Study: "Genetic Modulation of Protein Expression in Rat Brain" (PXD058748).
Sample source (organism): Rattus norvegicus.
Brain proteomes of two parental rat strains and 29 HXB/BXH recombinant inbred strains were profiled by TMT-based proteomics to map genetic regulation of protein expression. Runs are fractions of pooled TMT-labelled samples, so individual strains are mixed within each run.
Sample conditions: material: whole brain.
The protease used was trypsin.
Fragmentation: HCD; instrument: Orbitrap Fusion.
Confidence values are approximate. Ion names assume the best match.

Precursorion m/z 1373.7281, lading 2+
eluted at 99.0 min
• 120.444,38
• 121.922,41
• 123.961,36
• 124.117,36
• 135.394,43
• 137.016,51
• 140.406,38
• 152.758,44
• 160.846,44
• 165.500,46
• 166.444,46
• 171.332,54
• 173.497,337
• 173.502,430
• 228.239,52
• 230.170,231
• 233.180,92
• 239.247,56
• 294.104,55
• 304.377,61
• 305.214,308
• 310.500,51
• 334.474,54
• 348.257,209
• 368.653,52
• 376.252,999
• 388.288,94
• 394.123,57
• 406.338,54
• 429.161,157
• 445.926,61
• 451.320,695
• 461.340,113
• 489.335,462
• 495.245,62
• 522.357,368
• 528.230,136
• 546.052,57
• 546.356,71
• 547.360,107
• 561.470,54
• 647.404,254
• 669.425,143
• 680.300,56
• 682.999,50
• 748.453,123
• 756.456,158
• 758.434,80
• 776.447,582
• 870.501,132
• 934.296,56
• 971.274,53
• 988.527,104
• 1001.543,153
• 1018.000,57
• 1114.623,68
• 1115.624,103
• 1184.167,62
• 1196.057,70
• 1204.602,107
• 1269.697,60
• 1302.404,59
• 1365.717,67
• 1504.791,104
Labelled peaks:
m/z 305.214: intact tag
m/z 348.257: a1
m/z 376.252: b1
m/z 429.161: int(PDTD)
m/z 451.320: y1
m/z 461.340: a2
m/z 489.335: b2
m/z 522.357: y2
m/z 528.230: int(PDTDV)
m/z 546.356: b3
m/z 647.404: b4
m/z 669.425: y3
m/z 748.453: a5
m/z 756.456: y4
m/z 758.434: b5-H2O
m/z 776.447: b5
m/z 870.501: y5
m/z 988.527: b7
m/z 1001.543: y6
m/z 1114.623: y7
m/z 1204.602: b9
Candidate: (tmtpro)-AIGTEPDTDVLSEIMNSFAK(tmtpro)
Confidence: 0.99
PTMs: a TMTpro tag on the N-terminus and a TMTpro tag on K20
Formula: C108[13C]14H198N24[15N]4O40S
Calculated mass: 2745.4392 Da
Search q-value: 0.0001
Protein match: Ran-binding protein 6 (Ranbp6, D4A634)
Protein positions: 764-783